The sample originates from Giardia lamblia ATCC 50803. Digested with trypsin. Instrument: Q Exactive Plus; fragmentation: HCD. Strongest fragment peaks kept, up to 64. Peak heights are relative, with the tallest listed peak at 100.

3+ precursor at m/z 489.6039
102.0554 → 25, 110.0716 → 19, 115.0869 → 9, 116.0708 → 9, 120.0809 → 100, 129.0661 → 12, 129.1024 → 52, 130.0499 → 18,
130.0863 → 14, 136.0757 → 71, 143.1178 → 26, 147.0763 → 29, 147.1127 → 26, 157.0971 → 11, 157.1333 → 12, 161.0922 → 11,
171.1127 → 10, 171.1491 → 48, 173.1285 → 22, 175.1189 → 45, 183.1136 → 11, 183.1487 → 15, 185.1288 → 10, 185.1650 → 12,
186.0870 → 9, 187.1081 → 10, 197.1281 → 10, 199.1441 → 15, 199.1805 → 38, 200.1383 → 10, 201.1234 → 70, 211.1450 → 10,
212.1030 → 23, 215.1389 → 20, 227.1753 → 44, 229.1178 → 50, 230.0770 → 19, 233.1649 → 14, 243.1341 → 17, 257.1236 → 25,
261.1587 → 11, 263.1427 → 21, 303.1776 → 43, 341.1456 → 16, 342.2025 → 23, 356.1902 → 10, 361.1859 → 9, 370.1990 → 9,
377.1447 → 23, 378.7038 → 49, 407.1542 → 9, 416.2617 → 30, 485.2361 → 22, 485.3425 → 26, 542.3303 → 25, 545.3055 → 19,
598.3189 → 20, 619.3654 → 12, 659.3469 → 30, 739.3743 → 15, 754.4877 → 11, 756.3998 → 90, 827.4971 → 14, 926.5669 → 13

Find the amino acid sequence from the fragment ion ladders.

Precursor: m/z 489.6039; charge: 3+; neutral mass: 1465.790 Da.

y fragments, read from the C-terminus, starting with one water and one proton (19.018):
y1 175.1189: +156.1011 = R
y 303.1776: +128.0587 = a gap that may be Q, or A + G (this step gives no order)
y 416.2617: +113.0841 = L/I
y 545.3055: +129.0438 = E
y 659.3469: +114.0414 = N
y 756.3998: +97.0529 = P
Last y ion to whole peptide (MH+): 710.40 = a gap, not read here

b ladder, read from the N-terminal end, beginning with a proton (1.007):
b 129.0661: +128.0588 = a gap that may be Q, or A + G (this step gives no order)
b 257.1236: +128.0575 = Q
b 356.1902: +99.0666 = V
b 485.2361: +129.0459 = E
b 598.3189: +113.0828 = L/I

The complement of y 756.3998 lies 113.09 from b 598.3189: L/I

What the steps support is <128.0588>QVELLPNEL<128.0587>R; they leave the rest open. I and L are not distinguished.

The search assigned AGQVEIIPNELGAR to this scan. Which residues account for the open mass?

128.0588: AG, 128.059 by calculation
128.0587: GA, 128.059 by calculation
Peptide mass: 1465.789 Da (calculated).

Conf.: near certain, 99%
Matched peaks: 175.12: y1, 303.18: y3, 416.26: y4, 545.31: y5, 659.35: y6, 756.40: y7, 378.70: y7++, 129.07: b2, 257.12: b3, 356.19: b4, 485.24: b5, 598.32: b6, 739.37: y7-NH3, 341.15: PNE internal, 342.20: VEI internal, 102.06: Imm-E